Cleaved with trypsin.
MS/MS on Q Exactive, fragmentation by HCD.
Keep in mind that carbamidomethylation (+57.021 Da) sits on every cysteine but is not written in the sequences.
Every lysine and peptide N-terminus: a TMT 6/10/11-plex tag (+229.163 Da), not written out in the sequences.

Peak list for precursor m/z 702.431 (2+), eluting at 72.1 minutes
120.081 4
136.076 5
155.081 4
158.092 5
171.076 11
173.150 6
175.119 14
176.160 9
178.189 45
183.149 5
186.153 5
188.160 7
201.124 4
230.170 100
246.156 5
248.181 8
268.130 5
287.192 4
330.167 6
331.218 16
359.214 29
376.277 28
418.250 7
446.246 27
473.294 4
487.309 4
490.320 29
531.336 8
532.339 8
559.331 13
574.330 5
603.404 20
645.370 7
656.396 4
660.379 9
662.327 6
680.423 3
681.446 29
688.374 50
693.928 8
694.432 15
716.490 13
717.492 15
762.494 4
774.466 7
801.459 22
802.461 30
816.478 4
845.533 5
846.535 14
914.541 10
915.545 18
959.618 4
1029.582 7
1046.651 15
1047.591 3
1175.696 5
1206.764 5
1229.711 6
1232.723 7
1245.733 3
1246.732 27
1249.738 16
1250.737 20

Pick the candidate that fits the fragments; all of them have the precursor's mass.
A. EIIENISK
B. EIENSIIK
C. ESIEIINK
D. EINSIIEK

Choose C, ESIEIINK. Matched ions (b and y): 2 for A, 2 for B, 11 for C and 2 for D.

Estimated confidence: near certain, 99%
Ions assigned: {"whole tag": 230.170, "internal SIE": 330.167, "a1": 331.218, "b1": 359.214, "y1": 376.277, "a2": 418.250, "b2": 446.246, "y2-NH3": 473.294, "y2": 490.320, "a3": 531.336, "b3": 559.331, "y3": 603.404, "a4": 660.379, "b4": 688.374, "y4": 716.490, "b5": 801.459, "y5": 845.533, "b6": 914.541}